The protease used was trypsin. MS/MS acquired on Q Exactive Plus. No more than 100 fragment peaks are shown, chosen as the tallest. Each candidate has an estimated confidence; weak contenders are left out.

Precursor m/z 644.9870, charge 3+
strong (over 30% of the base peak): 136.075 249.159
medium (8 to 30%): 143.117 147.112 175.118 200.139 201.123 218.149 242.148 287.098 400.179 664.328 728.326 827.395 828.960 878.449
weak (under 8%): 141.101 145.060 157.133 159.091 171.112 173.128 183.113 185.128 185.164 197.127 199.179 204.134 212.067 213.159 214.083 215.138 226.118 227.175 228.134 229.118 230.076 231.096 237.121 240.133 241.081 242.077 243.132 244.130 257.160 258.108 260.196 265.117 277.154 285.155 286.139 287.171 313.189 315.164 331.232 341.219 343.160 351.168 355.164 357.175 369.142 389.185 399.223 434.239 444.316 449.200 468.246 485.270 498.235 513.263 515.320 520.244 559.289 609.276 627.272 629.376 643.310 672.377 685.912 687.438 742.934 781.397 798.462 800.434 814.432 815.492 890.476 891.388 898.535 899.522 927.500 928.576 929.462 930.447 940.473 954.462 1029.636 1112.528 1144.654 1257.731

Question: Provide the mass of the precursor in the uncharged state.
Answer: 1931.939 Da, i.e. (m/z − 1.00728) × 3.

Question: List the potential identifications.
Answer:
- VAIQM[Oxidation]LQELYTEFM[Oxidation]GK (99%)

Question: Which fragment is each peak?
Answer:
136.075	immonium Y
143.117	a2
147.112	y1
171.112	b2
204.134	y2
287.171	y3-CH4SO
313.189	int(AIQ)
351.168	y3
389.185	int(IQM[Oxidation])
434.239	y4-CH4SO
498.235	y4
559.289	b5
609.276	y5-H2O
627.272	y5
664.328	y6-CH4SO
672.377	b6
728.326	y6
800.434	b7
827.395	y7-CH4SO
891.388	y7
929.462	b8
940.473	y8-CH4SO

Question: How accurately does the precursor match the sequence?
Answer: Calculation gives m/z 644.9864, hence an error of +1.0 ppm.